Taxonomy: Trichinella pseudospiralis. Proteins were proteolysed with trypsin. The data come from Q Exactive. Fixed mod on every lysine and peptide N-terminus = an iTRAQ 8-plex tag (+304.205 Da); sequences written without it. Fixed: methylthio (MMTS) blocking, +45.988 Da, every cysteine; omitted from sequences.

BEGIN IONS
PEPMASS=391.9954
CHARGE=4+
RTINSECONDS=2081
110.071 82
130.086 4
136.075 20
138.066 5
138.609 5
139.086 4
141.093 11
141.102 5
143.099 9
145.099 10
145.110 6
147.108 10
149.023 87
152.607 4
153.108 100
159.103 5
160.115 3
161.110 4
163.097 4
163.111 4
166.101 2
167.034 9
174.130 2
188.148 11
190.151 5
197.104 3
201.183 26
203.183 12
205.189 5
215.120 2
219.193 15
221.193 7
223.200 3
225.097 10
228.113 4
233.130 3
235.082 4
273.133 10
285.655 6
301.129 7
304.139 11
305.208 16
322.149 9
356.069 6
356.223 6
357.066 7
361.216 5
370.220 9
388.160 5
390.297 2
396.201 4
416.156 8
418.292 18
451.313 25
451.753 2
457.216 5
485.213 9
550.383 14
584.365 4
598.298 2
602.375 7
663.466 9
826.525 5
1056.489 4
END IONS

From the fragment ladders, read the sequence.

Charge 4+ and m/z 391.9954 put the neutral mass of the precursor at 1563.952 Da.

Take water plus a proton (19.018) as the start and read the y series from the C-terminus:
y1 451.313: +432.295 = K(+304.21)
y2 550.383: +99.070 = V
y3 663.466: +113.083 = L/I
y4 826.525: +163.059 = Y
Remainder from the last y ion to MH+: 738.43 = a stretch that the mass alone does not identify

b series, reading in from the N-terminus, initial value a proton (1.007):
b1 418.292: +417.285 = L/I with the terminal +304.21
b3 602.375: +184.083 = tentatively P + S, order unknown

Joining the ladders at b 602.375 and y 826.525: 137.07 = H

Together the steps give L[184.083]HYLVK, with each open stretch written as its mass. L is written for L/I.

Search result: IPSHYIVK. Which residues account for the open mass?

PS accounts for the 184.083 gap (calc. 184.085).
Calculated mass 1563.960 Da; observed 1563.952 Da.

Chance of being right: 0.99
Assignments:
mz,ion
110.071,immonium H
136.075,immonium Y
304.139,int(PSH-H2O)
305.208,tag ion
322.149,int(PSH)
361.216,b(4)-H2O(2+)
370.220,b(4)(2+)
388.160,int(SHY)
390.297,a(1)
418.292,b(1)
451.313,y(1)
451.753,b(5)(2+)
550.383,y(2)
584.365,b(3)-H2O
602.375,b(3)
663.466,y(3)
826.525,y(4)